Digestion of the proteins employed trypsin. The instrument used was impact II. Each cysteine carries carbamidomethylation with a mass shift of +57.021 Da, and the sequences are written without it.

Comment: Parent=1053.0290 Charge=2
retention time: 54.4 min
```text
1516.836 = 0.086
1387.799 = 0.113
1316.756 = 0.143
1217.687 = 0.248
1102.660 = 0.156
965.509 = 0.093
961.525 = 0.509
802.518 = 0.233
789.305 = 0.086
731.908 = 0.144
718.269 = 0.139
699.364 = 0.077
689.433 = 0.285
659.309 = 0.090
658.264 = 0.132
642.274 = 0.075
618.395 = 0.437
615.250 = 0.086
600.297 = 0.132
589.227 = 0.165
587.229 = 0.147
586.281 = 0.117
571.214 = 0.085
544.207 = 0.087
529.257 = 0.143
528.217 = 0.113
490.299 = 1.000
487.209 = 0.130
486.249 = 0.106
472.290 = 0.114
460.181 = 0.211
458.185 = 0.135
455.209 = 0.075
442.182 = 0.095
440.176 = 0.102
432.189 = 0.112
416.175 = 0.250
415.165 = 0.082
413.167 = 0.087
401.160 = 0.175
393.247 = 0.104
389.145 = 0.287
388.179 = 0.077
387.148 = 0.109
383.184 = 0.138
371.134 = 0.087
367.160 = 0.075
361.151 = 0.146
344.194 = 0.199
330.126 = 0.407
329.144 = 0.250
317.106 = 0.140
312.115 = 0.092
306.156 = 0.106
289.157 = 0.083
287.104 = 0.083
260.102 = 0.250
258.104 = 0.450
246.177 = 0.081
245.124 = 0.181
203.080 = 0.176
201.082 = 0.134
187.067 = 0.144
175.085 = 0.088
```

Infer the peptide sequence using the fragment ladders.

The neutral mass is 2104.043 Da for the 2+ precursor at m/z 1053.0290.

y ions, from the C-terminus, starting at water plus a proton (19.018):
y2 246.177: +227.159 = tentatively K + V, order unknown
y3 393.247: +147.070 = F
y4 490.299: +97.052 = P
y5 618.395: +128.096 = K
y6 689.433: +71.038 = A
y7 802.518: +113.085 = L/I
y 1102.660: +300.142 = tentatively H + Y, or N + W, order unknown
y 1217.687: +115.027 = D
y 1316.756: +99.069 = V
y 1387.799: +71.043 = A
y 1516.836: +129.037 = E
From the final y ion to the whole peptide (MH+): 588.21 = a gap of unknown composition

b-ion ladder, read starting at the N-terminus, from a single proton (1.007):
b 260.102: +259.095 = tentatively C(+57.02) + V, or M + Q, order unknown
b 389.145: +129.043 = E
b 460.181: +71.036 = A
b 589.227: +129.046 = E
b 718.269: +129.042 = E
b 789.305: +71.036 = A

Result: <259.095>EAEEAVD<300.142>LAKPF<227.159>, incomplete where a mass is shown. L = Leu or Ile.

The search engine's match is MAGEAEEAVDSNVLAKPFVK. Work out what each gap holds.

- MAG: calculated 259.099, observed 259.095
- SNV: calculated 300.143, observed 300.142
- VK: calculated 227.163, observed 227.159
Calculated mass 2104.051 Da; observed 2104.043 Da.

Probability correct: 99%
Fragment ions: 490.30 [y4], 618.40 [y5], 330.13 [int. EAE], 389.15 [b4], 689.43 [y6], 260.10 [b3], 329.14 [int. AGEA], 416.18 [int. VDSN], 1217.69 [y11], 802.52 [y7], 460.18 [b5], 344.19 [int. PFV], 589.23 [b6], 1102.66 [y10], 361.15 [a4], 1316.76 [y12], 317.11 [int. DSN], 718.27 [b7], 472.29 [y4-H2O], 1387.80 [y13], 432.19 [a5], 387.15 [int. GEAE], 393.25 [y3], 442.18 [b5-H2O], 312.12 [int. EAE-H2O], 371.13 [b4-H2O], 1516.84 [y14], 789.31 [b8], 571.21 [b6-H2O], 246.18 [y2]